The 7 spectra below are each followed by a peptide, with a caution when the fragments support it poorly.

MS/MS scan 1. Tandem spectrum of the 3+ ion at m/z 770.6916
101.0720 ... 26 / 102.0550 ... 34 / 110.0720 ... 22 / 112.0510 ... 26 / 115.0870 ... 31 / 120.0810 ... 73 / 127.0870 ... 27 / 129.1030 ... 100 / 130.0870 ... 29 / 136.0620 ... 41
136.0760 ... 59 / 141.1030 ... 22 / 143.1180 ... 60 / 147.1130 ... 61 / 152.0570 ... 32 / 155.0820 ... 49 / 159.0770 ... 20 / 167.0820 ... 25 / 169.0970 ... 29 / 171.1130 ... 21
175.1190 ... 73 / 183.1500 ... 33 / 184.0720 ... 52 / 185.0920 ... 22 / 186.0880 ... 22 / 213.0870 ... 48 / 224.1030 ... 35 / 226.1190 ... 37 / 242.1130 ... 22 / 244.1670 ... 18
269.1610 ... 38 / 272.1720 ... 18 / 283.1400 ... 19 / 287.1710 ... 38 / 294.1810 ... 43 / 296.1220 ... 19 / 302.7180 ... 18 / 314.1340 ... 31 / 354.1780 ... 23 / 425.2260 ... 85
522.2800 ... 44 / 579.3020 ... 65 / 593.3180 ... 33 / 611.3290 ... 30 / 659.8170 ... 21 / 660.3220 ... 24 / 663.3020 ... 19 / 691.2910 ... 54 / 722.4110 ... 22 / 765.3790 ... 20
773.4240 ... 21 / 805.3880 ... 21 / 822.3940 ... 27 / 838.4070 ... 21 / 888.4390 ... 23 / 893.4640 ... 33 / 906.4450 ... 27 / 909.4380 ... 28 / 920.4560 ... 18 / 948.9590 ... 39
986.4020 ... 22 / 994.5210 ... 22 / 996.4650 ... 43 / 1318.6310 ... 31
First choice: RGQT(+79.97)PAPDTPGSASNASVEIFK
Probability correct: 0.90
Runners-up: none found
Ion assignments:
* 147.1130 = y1 +K
* 294.1810 = y2 +F
* 722.4110 = y6
* 994.5210 = y9 +SNA
* 691.2910 = b6
* 129.1030 = y1-H2O
* 130.0870 = y1-NH3
* 425.2260 = b4-H3PO4
* 522.2800 = b5-H3PO4
* 593.3180 = b6-H3PO4
* 805.3880 = b8-H3PO4
* 906.4450 = b9-H3PO4
* 986.4020 = b9-H2O
* 663.3020 = a6
* 224.1030 = int. PGS-H2O
* 242.1130 = int. PGS
* 296.1220 = int. PDT-H2O
* 314.1340 = int. PDT
* 101.0720 = Imm-Q
* 102.0550 = Imm-E
* 120.0810 = Imm-F

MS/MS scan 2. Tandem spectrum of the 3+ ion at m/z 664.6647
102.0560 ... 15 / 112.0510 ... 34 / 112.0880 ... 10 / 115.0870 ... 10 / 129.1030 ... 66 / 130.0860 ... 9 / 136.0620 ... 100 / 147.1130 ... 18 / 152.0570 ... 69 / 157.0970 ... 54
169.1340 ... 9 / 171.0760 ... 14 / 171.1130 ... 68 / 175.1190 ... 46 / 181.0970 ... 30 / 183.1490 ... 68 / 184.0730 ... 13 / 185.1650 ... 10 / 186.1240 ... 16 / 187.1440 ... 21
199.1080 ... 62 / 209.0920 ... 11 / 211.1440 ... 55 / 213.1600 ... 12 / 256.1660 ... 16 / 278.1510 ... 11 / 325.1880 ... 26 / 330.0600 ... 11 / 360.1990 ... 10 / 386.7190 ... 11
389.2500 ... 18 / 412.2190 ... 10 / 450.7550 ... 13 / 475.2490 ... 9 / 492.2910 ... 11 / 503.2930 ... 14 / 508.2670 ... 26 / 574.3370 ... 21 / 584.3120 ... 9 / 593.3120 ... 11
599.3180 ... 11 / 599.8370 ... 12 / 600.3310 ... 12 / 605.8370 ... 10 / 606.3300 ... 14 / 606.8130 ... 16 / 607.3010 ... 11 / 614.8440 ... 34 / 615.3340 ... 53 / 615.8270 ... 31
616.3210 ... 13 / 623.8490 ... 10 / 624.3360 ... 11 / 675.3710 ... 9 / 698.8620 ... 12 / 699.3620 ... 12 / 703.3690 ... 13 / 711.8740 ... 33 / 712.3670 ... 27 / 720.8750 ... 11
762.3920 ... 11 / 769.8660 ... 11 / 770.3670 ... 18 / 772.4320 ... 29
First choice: VGVPTPINSSTS(+79.97)PTANGGKK
Probability correct: 0.40
Runners-up: VGVPTPINSS(+79.97)TSPTANGGKK - 0.25; VGVPTPINS(+79.97)STSPTANGGKK - 0.15; VGVPTPINSST(+79.97)SPTANGGKK - 0.10
The site of the modification is ambiguous.
Ion assignments, taking the likeliest candidate:
* 147.1130 = y1 +K
* 389.2500 = y4 +GGK
* 503.2930 = y5 +N
* 574.3370 = y6 +A
* 772.4320 = y8 +PT
* 386.7190 = y8^2
* 769.8660 = y15^2
* 157.0970 = b2 +VG
* 256.1660 = b3 +V
* 130.0860 = y1-NH3
* 720.8750 = y15-H3PO4^2
* 129.1030 = a2
* 770.3670 = y15^2 M+1

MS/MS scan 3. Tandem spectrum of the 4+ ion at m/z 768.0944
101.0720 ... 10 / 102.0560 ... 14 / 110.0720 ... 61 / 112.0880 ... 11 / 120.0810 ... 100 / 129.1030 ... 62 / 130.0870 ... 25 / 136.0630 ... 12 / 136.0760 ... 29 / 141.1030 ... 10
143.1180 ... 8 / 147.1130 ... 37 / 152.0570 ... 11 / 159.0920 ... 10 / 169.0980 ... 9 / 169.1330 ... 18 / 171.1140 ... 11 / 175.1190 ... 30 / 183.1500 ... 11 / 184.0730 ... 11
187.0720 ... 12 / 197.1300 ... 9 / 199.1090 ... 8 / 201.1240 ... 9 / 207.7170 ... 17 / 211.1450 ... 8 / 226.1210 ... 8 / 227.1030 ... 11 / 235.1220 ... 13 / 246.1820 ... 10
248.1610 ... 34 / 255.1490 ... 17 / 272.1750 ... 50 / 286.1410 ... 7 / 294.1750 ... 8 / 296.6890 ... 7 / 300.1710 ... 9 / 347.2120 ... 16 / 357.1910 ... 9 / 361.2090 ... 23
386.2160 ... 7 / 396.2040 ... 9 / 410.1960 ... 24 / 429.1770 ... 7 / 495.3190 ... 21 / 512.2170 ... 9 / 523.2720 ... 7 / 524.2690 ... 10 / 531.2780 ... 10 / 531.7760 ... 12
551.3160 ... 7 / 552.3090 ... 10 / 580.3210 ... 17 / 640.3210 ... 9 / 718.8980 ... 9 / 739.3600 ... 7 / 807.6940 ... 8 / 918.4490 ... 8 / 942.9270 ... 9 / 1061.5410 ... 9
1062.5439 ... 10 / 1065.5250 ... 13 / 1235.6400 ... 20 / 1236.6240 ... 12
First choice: RRLS(+79.97)PEPVADEEDEYDHGEVDASFVK
Probability correct: 0.90
Runners-up: none found
Ion assignments:
* 147.1130 = y1 +K
* 246.1820 = y2 +V
* 197.1300 = y3^2 +F
* 551.3160 = y5 +AS
* 410.1960 = b6^2
* 129.1030 = y1-H2O
* 130.0870 = y1-NH3
* 495.3190 = b4-H3PO4
* 248.1610 = b4-H3PO4^2
* 296.6890 = b5-H3PO4^2
* 361.2090 = b6-H3PO4^2
* 552.3090 = b10-H3PO4^2
* 286.1410 = int. VAD
* 102.0560 = Imm-E
* 110.0720 = Imm-H
* 112.0880 = Imm-R-NH3
* 120.0810 = Imm-F
* 136.0760 = Imm-Y

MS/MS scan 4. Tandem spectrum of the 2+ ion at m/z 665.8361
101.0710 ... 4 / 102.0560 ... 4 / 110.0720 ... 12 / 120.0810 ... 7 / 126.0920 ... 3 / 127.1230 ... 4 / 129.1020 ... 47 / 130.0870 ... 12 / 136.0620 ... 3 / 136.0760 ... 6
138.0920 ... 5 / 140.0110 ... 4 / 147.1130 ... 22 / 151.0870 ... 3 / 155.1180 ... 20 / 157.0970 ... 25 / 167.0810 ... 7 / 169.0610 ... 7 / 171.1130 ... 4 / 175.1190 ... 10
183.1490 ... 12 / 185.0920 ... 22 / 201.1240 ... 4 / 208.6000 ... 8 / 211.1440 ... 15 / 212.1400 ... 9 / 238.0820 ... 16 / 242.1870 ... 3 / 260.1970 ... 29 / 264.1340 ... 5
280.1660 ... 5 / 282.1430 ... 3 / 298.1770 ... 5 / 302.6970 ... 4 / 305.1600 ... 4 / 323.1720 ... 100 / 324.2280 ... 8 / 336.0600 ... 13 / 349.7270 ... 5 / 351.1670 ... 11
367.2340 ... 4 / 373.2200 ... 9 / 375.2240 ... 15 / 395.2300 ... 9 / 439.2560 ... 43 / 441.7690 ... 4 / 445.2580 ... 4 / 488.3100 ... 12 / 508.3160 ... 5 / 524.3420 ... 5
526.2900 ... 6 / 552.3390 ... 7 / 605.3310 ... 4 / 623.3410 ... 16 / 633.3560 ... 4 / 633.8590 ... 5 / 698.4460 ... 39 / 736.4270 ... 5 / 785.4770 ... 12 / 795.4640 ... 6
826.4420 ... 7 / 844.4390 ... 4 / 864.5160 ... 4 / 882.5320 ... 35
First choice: (-17.03)-QGS(+79.97)LPSPLLDIK
Probability correct: 0.99
Runners-up: none found
Ion assignments:
* 147.1130 = y1 +K
* 260.1970 = y2 +I
* 375.2240 = y3 +D
* 488.3100 = y4 +L
* 698.4460 = y6 +PL
* 349.7270 = y6^2
* 785.4770 = y7 +S
* 882.5320 = y8 +P
* 441.7690 = y8^2
* 169.0610 = b2 +(-17.03)-QG
* 336.0600 = b3 +S(+79.97)
* 129.1020 = y1-H2O
* 130.0870 = y1-NH3
* 242.1870 = y2-H2O
* 864.5160 = y8-H2O
* 238.0820 = b3-H3PO4
* 351.1670 = b4-H3PO4
* 264.1340 = int. PSP-H2O
* 280.1660 = int. LPS-H2O
* 282.1430 = int. PSP
* 298.1770 = int. LPS
* 324.2280 = int. PLL
* 395.2300 = int. LPSP
* 439.2560 = int. PLLD
* 508.3160 = int. PSPLL
* 552.3390 = int. PLLDI
* 623.3410 = int. PSPLLD
* 101.0710 = Imm-Q

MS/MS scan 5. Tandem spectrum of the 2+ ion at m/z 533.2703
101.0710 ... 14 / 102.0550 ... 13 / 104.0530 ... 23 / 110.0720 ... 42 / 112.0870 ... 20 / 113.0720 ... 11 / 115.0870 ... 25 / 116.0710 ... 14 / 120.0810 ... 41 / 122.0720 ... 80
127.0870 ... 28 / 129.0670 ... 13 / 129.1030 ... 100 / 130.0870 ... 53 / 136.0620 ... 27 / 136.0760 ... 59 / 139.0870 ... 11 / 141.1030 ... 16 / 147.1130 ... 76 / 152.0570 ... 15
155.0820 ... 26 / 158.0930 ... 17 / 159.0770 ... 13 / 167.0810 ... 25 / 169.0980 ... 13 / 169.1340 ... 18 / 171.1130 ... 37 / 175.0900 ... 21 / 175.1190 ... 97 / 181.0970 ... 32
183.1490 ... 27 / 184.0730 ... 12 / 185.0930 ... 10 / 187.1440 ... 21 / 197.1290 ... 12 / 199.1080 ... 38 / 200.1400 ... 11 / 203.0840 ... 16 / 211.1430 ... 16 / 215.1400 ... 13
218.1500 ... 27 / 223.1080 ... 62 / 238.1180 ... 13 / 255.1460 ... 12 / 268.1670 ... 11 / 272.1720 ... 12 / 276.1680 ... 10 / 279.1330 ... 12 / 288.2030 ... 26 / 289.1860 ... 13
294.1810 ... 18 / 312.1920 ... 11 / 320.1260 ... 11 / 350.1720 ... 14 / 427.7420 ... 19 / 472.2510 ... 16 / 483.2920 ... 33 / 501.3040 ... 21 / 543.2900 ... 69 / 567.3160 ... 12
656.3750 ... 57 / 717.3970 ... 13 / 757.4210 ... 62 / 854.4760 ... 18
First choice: TPKPT(+79.97)TAAAK
Probability correct: 0.60
Runners-up: TPKPTT(+79.97)AAAK - 0.15; T(+79.97)PKPTTAAAK - 0.15
The site of the modification is ambiguous.
Ion assignments, taking the likeliest candidate:
* 147.1130 = y1 +K
* 218.1500 = y2 +A
* 289.1860 = y3 +A
* 199.1080 = b2 +TP
* 129.1030 = y1-H2O
* 130.0870 = y1-NH3
* 200.1400 = y2-H2O
* 181.0970 = b2-H2O
* 171.1130 = a2

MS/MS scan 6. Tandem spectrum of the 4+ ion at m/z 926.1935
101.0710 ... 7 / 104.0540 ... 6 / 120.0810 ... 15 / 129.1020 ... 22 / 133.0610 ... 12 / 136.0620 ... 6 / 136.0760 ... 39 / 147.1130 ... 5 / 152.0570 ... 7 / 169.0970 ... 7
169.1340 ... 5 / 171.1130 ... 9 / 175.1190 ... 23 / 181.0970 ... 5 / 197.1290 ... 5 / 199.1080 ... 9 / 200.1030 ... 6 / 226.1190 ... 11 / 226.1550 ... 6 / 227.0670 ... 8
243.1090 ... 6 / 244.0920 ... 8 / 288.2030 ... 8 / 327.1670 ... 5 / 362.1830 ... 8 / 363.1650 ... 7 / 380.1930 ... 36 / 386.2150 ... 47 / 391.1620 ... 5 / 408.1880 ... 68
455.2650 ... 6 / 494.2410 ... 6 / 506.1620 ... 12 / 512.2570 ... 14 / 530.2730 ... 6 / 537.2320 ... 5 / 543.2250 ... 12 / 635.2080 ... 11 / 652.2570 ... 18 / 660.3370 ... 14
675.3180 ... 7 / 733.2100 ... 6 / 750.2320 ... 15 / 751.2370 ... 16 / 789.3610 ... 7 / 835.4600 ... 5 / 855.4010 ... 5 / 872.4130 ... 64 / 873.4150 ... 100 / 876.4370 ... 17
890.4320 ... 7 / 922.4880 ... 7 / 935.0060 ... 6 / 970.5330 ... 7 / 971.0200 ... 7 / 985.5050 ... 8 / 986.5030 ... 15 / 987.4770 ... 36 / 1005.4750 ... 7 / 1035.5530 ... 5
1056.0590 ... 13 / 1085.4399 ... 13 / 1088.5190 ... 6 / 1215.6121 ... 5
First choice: KPQTPQGGAGLPGRPVQQAAGGGYGGGATPTNYGS(+79.97)PGGR
Probability correct: 0.90
Runners-up: none found
Ion assignments:
* 175.1190 = y1 +R
* 386.2150 = y4 +PGG
* 1085.4399 = y10
* 543.2250 = y10^2
* 226.1550 = b2 +KP
* 455.2650 = b4 +QT
* 1035.5530 = b11
* 835.4600 = b17^2
* 935.0060 = b19^2 +QA
* 970.5330 = b20^2 +A
* 1056.0590 = b23^2 +GGG
* 512.2570 = y6-H3PO4
* 675.3180 = y7-H3PO4
* 789.3610 = y8-H3PO4
* 494.2410 = y10-H3PO4^2
* 1088.5190 = y11-H3PO4
* 169.0970 = b3-NH3^2
* 200.1030 = int. AAG
* 243.1090 = int. QGG
* 327.1670 = int. PQT
* 101.0710 = Imm-Q
* 136.0760 = Imm-Y

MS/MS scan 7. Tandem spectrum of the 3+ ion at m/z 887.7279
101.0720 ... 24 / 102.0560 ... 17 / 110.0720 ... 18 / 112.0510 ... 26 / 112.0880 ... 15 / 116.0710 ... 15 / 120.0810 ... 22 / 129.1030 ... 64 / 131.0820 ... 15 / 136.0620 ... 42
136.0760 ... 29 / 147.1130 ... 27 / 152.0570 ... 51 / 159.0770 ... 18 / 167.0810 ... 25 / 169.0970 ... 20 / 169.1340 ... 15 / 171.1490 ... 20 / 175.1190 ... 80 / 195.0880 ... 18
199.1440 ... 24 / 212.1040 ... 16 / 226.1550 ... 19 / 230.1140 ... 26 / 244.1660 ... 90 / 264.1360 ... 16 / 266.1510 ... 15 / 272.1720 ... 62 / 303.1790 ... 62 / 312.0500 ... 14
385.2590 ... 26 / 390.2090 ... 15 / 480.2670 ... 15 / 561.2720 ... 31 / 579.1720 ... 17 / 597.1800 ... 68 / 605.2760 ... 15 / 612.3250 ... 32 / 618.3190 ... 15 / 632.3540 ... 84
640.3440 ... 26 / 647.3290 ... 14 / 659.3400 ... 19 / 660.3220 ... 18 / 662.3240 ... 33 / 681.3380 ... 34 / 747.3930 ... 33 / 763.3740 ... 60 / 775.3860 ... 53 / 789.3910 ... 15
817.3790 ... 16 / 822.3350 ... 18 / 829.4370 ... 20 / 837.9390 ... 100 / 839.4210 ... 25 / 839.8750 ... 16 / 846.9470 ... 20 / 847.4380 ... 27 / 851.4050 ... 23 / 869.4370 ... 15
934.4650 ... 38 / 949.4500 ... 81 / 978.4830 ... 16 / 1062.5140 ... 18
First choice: RQQAQYPS(+79.97)PDIS(+79.97)PVSTQSIDQR
Probability correct: 0.90
Runners-up: none found
Ion assignments:
* 175.1190 = y1 +R
* 303.1790 = y2 +Q
* 266.1510 = y4^2 +ID
* 618.3190 = y5 +S
* 847.4380 = y7 +TQ
* 934.4650 = y8 +S
* 612.3250 = b5
* 775.3860 = b6 +Y
* 829.4370 = y7-H2O
* 747.3930 = a6
* 101.0720 = Imm-Q
* 112.0880 = Imm-R-NH3
* 136.0760 = Imm-Y

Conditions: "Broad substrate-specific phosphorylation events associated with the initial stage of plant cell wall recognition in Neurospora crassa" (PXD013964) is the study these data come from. Source organism: Neurospora crassa. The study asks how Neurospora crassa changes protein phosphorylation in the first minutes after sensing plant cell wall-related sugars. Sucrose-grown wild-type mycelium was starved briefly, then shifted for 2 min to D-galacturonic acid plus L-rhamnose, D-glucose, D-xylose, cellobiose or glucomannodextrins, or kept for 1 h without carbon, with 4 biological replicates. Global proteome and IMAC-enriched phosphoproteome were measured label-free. For digestion, trypsin was used. The peptides were measured on Q Exactive.